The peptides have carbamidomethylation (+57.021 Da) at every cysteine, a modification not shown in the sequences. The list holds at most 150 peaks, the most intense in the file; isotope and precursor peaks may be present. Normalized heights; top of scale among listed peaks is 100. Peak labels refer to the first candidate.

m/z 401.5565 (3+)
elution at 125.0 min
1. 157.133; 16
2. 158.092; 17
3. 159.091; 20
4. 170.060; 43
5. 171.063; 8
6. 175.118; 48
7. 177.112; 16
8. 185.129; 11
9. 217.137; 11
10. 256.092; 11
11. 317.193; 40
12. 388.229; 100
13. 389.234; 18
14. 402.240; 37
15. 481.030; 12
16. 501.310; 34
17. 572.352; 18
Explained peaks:
ion	m/z
AL-CO internal	157.13
y1-NH3	158.09
y1	175.12
AL internal	185.13
a2	217.14
y3	317.19
y4	388.23
y4 isotope	389.23
y5	501.31
y6	572.35
Match: MLDSALALAAAR
Confidence: good, 90%
Molecular formula: C51H91N15O16S; Monoisotopic mass: 1201.6489 Da; Share of listed intensity explained: 68%; Backbone bonds with an ion: 5 of 11; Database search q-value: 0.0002; Residues the ladder does not order: M1-L6

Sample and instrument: The origin of the sample is Pseudomonas aeruginosa PAO1. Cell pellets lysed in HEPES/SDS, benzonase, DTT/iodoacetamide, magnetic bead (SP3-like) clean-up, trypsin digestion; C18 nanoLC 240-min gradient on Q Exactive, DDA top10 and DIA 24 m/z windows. The digest was prepared with trypsin. Spectra from Q Exactive.